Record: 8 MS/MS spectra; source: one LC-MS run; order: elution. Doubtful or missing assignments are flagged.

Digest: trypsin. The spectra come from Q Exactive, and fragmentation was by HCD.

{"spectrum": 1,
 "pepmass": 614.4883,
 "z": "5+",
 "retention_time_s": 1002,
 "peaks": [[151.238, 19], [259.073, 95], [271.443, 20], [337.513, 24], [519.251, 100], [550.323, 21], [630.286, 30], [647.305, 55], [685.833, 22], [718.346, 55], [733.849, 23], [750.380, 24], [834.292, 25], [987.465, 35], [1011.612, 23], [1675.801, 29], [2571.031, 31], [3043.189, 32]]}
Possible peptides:
  EM(ox)VSQLQREC(cam)YLKHDLC(cam)AAAQENTR via the M+2 peak [about even, 60%]
Fragment matches:
519.25 y4+
647.31 y5+
718.35 y6+
630.29 y5-NH3+
259.07 b2-H2O+

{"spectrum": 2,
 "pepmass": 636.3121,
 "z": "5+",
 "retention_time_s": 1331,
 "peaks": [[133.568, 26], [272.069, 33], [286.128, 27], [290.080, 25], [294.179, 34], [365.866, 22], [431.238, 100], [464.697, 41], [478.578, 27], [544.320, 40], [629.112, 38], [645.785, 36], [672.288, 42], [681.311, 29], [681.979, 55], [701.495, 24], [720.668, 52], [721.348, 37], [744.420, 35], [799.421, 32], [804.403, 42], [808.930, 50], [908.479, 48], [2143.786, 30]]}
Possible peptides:
  EC(cam)YLKHDLC(cam)AAAQEN(deam)TRVIVEMIHFK via the M+1 peak [more likely than not, 75%]
  EC(cam)YLKHDLC(cam)AAAQENTRVIVEMIHFK via the M+2 peak [less likely, 10%]
Deamidation and a 13C precursor both add about 1 Da.
Fragment matches under the best match:
294.18 y2+
431.24 y3+
544.32 y4+
804.40 y6+
744.42 y12++
808.93 y13++
908.48 y15++
290.08 b2+
645.79 b10++
681.31 b11++
272.07 b2-H2O+
464.70 b7-H2O++
672.29 b11-H2O++

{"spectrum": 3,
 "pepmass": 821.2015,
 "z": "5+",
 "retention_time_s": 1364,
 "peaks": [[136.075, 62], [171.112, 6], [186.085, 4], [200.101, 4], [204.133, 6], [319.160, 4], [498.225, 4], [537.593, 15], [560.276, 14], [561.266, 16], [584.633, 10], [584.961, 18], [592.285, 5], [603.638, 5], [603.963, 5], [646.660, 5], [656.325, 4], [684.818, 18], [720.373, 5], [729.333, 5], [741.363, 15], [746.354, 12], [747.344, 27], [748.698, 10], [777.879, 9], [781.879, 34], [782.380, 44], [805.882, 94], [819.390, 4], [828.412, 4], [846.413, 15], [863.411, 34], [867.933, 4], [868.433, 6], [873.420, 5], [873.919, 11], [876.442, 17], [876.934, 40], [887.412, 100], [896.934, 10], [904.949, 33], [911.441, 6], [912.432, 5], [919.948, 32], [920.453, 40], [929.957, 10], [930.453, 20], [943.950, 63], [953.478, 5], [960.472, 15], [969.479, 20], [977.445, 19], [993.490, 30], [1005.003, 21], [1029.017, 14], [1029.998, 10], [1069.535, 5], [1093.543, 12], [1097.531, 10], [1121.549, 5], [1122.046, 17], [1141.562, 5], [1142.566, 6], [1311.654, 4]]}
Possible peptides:
  QELFPFGPGQGDLELEDGDDFVSPALELSGALRFYDR via the M+2 peak [about even, 40%]
Fragment matches:
720.37 y12++
819.39 b7+
136.08 imm(Y)

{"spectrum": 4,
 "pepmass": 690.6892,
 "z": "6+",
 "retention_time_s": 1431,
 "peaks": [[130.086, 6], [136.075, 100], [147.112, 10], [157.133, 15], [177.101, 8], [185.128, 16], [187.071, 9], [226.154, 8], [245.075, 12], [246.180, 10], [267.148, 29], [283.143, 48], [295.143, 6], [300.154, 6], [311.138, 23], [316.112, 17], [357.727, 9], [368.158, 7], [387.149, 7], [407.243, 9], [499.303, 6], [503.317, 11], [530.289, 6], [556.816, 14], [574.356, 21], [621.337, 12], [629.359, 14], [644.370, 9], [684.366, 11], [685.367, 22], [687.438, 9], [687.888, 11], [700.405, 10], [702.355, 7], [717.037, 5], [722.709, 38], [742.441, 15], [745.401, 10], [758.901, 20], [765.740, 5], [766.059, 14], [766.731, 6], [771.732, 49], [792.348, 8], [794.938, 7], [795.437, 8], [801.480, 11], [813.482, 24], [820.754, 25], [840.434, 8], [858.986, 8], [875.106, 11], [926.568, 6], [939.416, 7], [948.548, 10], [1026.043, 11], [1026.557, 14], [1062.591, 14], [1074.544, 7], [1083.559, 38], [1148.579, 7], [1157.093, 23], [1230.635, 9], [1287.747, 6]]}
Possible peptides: unidentified

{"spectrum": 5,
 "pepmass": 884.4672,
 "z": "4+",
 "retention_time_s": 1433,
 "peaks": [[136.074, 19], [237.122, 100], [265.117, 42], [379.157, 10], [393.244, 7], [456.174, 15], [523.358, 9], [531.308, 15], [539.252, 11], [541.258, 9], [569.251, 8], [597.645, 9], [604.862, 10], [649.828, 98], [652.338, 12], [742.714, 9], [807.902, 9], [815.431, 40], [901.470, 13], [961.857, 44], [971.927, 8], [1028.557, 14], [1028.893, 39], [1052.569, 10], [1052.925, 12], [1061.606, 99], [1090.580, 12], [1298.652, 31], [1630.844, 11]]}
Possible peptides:
  TYNASITLQQQLKELTAPDENIPAKILSYNR via the M+2 peak [more likely than not, 80%]
Fragment matches:
539.25 y4+
652.34 y5+
1061.61 y9+
531.31 y9++
815.43 y14++
901.47 y16++
961.86 y25+++
1028.56 y27+++
265.12 b2+
379.16 b3+
237.12 a2+
456.17 int PDEN
523.36 int PAKIL
569.25 int PDENI
136.07 imm(Y)
1028.89 y27+++ isotope

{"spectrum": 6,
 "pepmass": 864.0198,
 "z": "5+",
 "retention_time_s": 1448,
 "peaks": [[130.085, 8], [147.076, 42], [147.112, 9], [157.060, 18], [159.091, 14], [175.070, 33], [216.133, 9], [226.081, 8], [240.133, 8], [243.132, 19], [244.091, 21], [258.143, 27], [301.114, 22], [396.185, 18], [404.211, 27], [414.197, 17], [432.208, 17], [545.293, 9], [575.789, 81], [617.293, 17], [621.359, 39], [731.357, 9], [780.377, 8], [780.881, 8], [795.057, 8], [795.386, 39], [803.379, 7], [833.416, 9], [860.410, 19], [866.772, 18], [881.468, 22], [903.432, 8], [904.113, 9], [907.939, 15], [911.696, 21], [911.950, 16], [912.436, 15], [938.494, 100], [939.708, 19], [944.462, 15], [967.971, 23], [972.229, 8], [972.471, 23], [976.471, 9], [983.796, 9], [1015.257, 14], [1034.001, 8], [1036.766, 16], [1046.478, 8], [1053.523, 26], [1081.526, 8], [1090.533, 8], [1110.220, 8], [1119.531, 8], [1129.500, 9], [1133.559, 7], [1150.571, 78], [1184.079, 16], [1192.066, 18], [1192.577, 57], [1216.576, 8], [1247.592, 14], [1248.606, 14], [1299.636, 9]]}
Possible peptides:
  SSSGLLEWESKSDALETLGFLNHYQMKNPN(deam)GPYPYTLK [highly likely, 90%]
Precursor mass error: -3.6 ppm
Fragment matches:
147.11 y1+
621.36 y5+
881.47 y7+
938.49 y8+
1053.52 y9+
1150.57 y10+
575.79 y10++
907.94 y15++
976.47 y16++
1192.07 y20++
795.06 y20+++
1248.61 y21++
175.07 b2+
432.21 b5+
545.29 b6+
860.41 b8+
130.09 y1-NH3+
1133.56 y10-NH3+
1247.59 y11-NH3+
1081.53 y18-NH3++
157.06 b2-H2O+
244.09 b3-H2O+
301.11 b4-H2O+
414.20 b5-H2O+
147.08 a2+
404.21 a5+
216.13 int SK
240.13 int SGL-H2O
243.13 int LE
258.14 int SGL
159.09 imm(W)

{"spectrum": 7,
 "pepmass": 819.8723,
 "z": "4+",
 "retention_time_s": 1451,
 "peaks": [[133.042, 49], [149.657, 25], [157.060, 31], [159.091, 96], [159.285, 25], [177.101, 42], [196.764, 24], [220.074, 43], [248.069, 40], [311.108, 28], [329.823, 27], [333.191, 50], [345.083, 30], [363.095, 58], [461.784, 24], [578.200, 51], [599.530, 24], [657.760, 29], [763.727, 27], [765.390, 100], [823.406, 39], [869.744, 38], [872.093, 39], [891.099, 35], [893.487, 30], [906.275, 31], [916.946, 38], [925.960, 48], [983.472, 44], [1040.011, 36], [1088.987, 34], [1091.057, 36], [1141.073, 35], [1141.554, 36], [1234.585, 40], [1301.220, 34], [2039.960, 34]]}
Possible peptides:
  C(cam)SDGWSFDATTLDDNGTMLFFKGEFVWK via the M+2 peak [about even, 50%]
  C(cam)SDGWSFDATTLDDN(deam)GTMLFFKGEFVWK via the M+1 peak [less likely, 10%]
Deamidation and a 13C precursor both add about 1 Da.
Fragment matches under the best match:
333.19 y2+
765.39 y6+
893.49 y7+
248.07 b2+
363.10 b3+
345.08 b3-H2O+
133.04 a1+
220.07 a2+
159.09 imm(W)

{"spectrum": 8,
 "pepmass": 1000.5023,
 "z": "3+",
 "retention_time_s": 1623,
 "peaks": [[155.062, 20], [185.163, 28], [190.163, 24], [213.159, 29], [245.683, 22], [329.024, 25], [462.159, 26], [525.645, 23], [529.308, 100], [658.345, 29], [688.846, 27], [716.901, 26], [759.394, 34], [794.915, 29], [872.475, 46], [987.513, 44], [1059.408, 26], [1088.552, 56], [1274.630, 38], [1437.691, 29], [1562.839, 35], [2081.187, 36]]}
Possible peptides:
  VIIGLAFDC(cam)VDKMVYWTDITEPSIGR via the M+1 peak [highly likely, 90%]
Fragment matches:
529.31 y5+
658.35 y6+
759.39 y7+
872.48 y8+
987.51 y9+
1088.55 y10+
1274.63 y11+
1437.69 y12+
213.16 b2+
185.16 a2+